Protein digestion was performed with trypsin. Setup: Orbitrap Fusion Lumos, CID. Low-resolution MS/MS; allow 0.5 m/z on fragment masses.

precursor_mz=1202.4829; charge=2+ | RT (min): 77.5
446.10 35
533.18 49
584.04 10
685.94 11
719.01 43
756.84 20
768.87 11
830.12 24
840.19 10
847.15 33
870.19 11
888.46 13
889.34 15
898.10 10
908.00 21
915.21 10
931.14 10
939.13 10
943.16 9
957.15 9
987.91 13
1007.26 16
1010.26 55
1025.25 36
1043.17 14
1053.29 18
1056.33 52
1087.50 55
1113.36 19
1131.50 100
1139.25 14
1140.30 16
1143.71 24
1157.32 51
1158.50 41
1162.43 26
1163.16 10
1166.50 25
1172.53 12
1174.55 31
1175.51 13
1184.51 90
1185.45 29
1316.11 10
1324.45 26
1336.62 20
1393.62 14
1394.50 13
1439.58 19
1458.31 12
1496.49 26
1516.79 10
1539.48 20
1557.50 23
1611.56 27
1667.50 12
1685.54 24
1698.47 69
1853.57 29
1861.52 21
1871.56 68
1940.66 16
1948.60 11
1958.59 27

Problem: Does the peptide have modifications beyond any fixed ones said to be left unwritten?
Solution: No, there is none to report.

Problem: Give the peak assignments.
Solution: y4 446.10; y5 533.18; y6 719.01; y7 847.15; y8 1010.26; y10 1324.45; y11 1439.58; y12 1496.49; y13 1611.56; y14 1698.47; y15 1861.52; y16 1948.60; y17++ 1056.33; b12 1557.50; b13 1685.54; b14 1871.56; b15 1958.59; b12-H2O 1539.48; b13-H2O 1667.50; b14-H2O 1853.57; b15-H2O 1940.66

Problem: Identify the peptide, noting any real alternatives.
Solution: YEYSYSDGDQWYQWSPDSK, 0.99

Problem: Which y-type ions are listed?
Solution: y4, y5, y6, y7, y8, y10, y11, y12, y13, y14, y15, y16 and y17.

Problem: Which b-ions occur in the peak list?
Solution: b12, b13, b14 and b15.